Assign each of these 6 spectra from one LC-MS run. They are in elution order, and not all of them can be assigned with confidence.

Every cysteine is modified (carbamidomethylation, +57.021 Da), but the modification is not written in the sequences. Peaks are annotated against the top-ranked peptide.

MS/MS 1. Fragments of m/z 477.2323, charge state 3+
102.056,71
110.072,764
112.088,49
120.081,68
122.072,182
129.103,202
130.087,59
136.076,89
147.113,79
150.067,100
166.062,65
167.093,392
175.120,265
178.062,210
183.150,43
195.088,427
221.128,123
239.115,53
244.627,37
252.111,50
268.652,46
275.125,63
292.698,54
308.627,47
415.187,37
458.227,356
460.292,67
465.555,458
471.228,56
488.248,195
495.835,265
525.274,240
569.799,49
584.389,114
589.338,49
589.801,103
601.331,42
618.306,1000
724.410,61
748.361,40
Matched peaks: 175.120: y_1+; 488.248: y_4+; 244.627: y_4++; 601.331: y_5+; 525.274: y_8++; 589.801: y_9++; 618.306: y_10++; 458.227: y_11+++; 195.088: b_2+; 252.111: b_3+; 415.187: b_7++; 167.093: a_2+; 471.228: precursor-H2O+++; 102.056: E immonium; 110.072: H immonium; 112.088: R-NH3 immonium; 136.076: Y immonium
Putative peptide: GHGEYREIPSER, secure, 99%

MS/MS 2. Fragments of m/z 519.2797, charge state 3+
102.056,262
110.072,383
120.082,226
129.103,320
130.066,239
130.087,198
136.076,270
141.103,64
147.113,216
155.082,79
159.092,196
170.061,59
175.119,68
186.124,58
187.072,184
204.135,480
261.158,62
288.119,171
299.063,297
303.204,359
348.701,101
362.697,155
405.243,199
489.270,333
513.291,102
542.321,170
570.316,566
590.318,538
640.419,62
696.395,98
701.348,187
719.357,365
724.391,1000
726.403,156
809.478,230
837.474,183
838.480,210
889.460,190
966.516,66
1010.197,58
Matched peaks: 147.113: y_1+; 204.135: y_2+; 303.204: y_3+; 489.270: y_5+; 590.318: y_6+; 719.357: y_7+; 889.460: y_9+; 513.291: b_4+; 570.316: b_5+; 724.391: b_7+; 362.697: b_7++; 837.474: b_8+; 966.516: b_9+; 129.103: y_1-H2O+; 130.087: y_1-NH3+; 186.124: y_2-H2O+; 701.348: y_7-H2O+; 542.321: a_5+; 696.395: a_7+; 809.478: a_8+; 155.082: int(GP); 187.072: int(GQ(+0.98)); 288.119: int(ETG); 102.056: E immonium; 159.092: W immonium
Putative peptide: VRAWGPGLETGQ(+0.98)VGK, secure, 99%

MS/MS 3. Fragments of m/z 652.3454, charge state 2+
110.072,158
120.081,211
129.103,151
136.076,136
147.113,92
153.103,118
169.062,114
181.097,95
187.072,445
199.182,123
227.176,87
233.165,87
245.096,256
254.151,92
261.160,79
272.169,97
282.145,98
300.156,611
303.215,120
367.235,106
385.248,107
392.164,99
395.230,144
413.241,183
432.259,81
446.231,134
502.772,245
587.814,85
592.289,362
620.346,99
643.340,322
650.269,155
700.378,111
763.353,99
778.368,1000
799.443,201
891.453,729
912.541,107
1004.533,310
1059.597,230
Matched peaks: 147.113: y_1+; 303.215: y_2+; 432.259: y_3+; 592.289: y_4+; 778.368: y_5+; 891.453: y_6+; 446.231: y_6++; 1004.533: y_7+; 502.772: y_7++; 187.072: b_2+; 300.156: b_3+; 413.241: b_4+; 129.103: y_1-H2O+; 169.062: b_2-H2O+; 282.145: b_3-H2O+; 395.230: b_4-H2O+; 385.248: a_4+; 643.340: precursor-H2O++; 199.182: int(LL-CO); 227.176: int(LL)
Putative peptide: EGLLLWCQ(+0.98)RK, secure, 99%

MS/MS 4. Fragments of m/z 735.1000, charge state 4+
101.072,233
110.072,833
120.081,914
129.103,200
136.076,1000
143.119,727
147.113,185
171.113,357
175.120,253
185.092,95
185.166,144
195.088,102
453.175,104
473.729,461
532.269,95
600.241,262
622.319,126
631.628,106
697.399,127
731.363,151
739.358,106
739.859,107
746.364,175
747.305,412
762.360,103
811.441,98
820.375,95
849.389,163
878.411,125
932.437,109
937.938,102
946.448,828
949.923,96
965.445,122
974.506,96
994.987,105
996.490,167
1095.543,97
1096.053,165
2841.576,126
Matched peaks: 175.120: y_1+; 532.269: y_4+; 762.360: y_6+; 849.389: y_7+; 946.448: y_8+; 473.729: y_8++; 739.358: y_13++; 996.490: y_18++; 1095.543: y_20++; 195.088: b_2+; 453.175: b_4+; 600.241: b_5+; 747.305: b_6+; 937.938: b_17-NH3++; 185.092: int(PS); 110.072: H immonium; 120.081: F immonium; 739.859: y_13++ isotope; 1096.053: y_20++ isotope
Putative peptide: HGEEFFPTSNSLLHGTHVPSTEEIDR at M+1, favoured, 75%; HGEEFFPTSN(+0.98)SLLHGTHVPSTEEIDR, outside chance, 10%
Either deamidation, or the instrument picked a heavier isotope.

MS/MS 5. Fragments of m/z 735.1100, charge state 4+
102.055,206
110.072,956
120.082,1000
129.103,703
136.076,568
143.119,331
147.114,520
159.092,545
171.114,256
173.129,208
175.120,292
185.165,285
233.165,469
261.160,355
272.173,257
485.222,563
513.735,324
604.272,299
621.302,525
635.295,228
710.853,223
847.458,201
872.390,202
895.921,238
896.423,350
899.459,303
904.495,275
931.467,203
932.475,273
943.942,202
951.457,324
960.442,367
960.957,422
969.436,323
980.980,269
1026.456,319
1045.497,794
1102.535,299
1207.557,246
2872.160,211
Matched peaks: 147.114: y_1+; 872.390: y_7+; 969.436: y_8+; 485.222: y_8++; 1026.456: y_9+; 513.735: y_9++; 895.921: y_17++; 960.442: y_18++; 1045.497: y_20++; 621.302: b_7+; 847.458: b_9+; 904.495: b_10+; 899.459: b_19++; 129.103: y_1-H2O+; 710.853: y_13-H2O++; 604.272: b_7-NH3+; 143.119: int(LG-CO); 171.114: int(LG); 102.055: E immonium; 110.072: H immonium; 159.092: W immonium; 896.423: y_17++ isotope
Putative peptide: PPPGASNILGLEASGHVAELGPGCQGHWK at M+1, probable, 90%

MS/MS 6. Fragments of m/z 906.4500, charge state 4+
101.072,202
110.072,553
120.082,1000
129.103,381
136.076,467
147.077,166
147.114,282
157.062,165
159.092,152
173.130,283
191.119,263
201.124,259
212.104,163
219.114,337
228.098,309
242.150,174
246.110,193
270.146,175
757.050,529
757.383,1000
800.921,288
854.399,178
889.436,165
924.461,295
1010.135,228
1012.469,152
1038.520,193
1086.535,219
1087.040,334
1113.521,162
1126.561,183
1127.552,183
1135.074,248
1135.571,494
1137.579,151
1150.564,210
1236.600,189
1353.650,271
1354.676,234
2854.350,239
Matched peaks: 147.114: y_1+; 924.461: y_16++; 1087.040: y_19++; 1135.571: y_20++; 757.383: y_20+++; 1236.600: y_22++; 1126.561: y_31+++; 246.110: b_3+; 1038.520: b_11+; 1353.650: b_14+; 129.103: y_1-H2O+; 201.124: y_4-NH3++; 157.062: b_2-H2O+; 228.098: b_3-H2O+; 147.077: a_2+; 242.150: int(IAG); 110.072: H immonium; 120.082: F immonium
Putative peptide: SSAALDVHIGSLSDPPN(+0.98)IAGLSHFCEHMLFLGTK, uncertain, 60%

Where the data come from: organism=Homo sapiens. The sample: material: cells; extract: HLA class I bound peptides (immunoprecipitation); fraction: SCX fraction 3. The fragments were produced by HCD.